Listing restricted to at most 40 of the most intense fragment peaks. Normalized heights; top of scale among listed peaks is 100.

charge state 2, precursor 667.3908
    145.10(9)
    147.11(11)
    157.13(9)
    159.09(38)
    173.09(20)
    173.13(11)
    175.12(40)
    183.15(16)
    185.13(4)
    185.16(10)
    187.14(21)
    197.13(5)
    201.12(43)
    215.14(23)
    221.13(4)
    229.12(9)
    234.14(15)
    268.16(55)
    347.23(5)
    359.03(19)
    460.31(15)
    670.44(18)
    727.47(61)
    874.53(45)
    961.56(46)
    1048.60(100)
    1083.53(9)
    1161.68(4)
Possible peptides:
1) ATISSFGPILLSK, 99%
Molecular formula: C62H104N14O18
Mass error: +1.3 ppm
Residues the ladder does not order: A1-T2, P8-I9
Labelled peaks:
1048.60,y10
727.47,y7
268.16,b3-H2O
961.56,y9
874.53,y8
201.12,internal IS
215.14,internal TI
187.14,internal TI-CO
173.09,b2
670.44,y6
460.31,y4
234.14,y2
147.11,y1
173.13,internal IS-CO
145.10,a2
347.23,y3
197.13,internal TI-H2O
1161.68,y11

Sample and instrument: The sample: organism: Homo sapiens; material: dental calculus (ancient). Enzyme: trypsin. Instrument: Q Exactive HF.